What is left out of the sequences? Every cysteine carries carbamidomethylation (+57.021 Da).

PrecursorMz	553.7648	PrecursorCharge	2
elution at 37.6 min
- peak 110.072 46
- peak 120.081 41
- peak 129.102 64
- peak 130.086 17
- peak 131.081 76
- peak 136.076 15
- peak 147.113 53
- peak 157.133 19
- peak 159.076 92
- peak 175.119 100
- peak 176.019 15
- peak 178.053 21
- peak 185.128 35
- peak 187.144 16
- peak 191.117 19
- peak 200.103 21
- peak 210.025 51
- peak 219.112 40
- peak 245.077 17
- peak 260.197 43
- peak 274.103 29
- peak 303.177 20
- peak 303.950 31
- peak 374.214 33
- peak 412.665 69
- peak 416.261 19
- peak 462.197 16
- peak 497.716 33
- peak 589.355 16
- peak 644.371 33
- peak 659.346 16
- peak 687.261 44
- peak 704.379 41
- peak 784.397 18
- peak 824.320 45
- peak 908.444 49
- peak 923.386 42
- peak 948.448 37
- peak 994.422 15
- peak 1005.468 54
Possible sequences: {"TGDEDTVELK": 0.99}
Mods: none
Chemical formula: C45H75N11O21
Precursor error: +1.0 ppm
Intensity explained: 36%
Cleavages seen: 7 of 9
Protein: CDK5 regulatory subunit-associated protein 2 (Cdk5rap2, Q8K389)
Protein positions: 861-870
Observed mass: 1105.515 Da
Residues whose order the peaks leave open: T6-E8
Fragment ions: y1-H2O (129.102); y1-NH3 (130.086); a2 (131.081); y1 (147.113); b2 (159.076); y2 (260.197); b3 (274.103); y5 (589.355); y6 (704.379); y8 (948.448); y9 (1005.468)

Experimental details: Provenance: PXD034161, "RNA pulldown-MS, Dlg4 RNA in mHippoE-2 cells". The sample material stems from Mus musculus. The sample: strain: mHippoE-2; material: hippocampal cell line lysate; extract: RNA pulldown, streptavidin-agarose, biotin elution. The digest was prepared with trypsin. The instrument used was Q Exactive HF.